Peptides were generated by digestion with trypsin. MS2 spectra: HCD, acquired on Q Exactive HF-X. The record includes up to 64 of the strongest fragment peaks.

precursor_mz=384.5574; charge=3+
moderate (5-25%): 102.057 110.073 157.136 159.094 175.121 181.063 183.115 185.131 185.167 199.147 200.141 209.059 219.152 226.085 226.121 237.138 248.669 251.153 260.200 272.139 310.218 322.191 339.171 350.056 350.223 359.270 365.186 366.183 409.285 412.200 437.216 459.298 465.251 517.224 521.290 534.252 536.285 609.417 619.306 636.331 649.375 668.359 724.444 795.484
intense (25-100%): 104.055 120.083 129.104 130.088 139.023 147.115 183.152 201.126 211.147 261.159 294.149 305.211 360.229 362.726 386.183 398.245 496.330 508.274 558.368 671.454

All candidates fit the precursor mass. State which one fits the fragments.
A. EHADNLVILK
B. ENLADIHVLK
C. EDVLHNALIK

Pick B, ENLADIHVLK.

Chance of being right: 99%
Peaks accounted for: 102.057 = a1; 110.073 = immonium H; 129.104 = y1-H2O; 130.088 = y1-NH3; 147.115 = y1; 226.085 = b2-H2O; 248.669 = y4++; 260.200 = y2; 305.211 = y5++; 339.171 = b3-H2O; 350.223 = internal IHV; 359.270 = y3; 362.726 = y6++; 366.183 = internal DIH; 398.245 = y7++; 437.216 = internal ADIH; 465.251 = internal DIHV; 496.330 = y4; 609.417 = y5; 724.444 = y6; 795.484 = y7